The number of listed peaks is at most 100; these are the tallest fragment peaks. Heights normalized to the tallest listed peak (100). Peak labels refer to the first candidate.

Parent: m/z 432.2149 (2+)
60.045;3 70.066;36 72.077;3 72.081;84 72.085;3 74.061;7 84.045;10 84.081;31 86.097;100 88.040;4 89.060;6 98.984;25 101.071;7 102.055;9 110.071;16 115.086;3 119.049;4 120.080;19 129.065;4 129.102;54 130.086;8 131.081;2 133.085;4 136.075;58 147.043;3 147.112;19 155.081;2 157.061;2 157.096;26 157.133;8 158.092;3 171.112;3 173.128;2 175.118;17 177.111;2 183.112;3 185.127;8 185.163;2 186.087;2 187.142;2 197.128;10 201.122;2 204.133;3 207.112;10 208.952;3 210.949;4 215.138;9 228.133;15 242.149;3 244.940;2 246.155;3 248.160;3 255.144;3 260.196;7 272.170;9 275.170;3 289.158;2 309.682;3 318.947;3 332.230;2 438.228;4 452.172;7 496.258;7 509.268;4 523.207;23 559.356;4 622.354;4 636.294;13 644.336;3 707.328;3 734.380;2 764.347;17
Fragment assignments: immonium V (72.081) | immonium Q-NH3 (84.045) | immonium L/I (86.097) | immonium Q (101.071) | int(GA) (129.065) | a2 (129.102) | b2 (157.096) | int(AL-CO) (157.133) | y1-NH3 (158.092) | y1 (175.118) | int(AL) (185.127) | b3 (228.133) | int(GAL) (242.149) | y3 (452.172) | y4 (523.207) | y5 (636.294) | y6 (707.328) | y7 (764.347)
Candidate peptides:
1) VGALAC(+45.99)QR | firm
PTMs: methylthio (MMTS) blocking on C6; Molecular formula: C34H62N12O10S2; Precursor error: -0.1 ppm; Intensity explained: 51%; Bonds covered: 6 of 7; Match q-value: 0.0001; Protein match: Putative alanyl-tRNA editing protein alaX (YNL040W, P53960); Protein positions: 10-17; Protein's organism: Saccharomyces cerevisiae; Observed mass: 862.415 Da
Likely also present: EILAYGAK/2 at m/z 432.75, with y1 (147.112) | y3 (275.170) | y4 (438.228) | y5 (509.268) | y6 (622.354)

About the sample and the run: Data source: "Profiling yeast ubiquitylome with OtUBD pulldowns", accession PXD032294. Source organism: Saccharomyces cerevisiae. Digestion was done with trypsin. What were the spectra measured on? Q Exactive.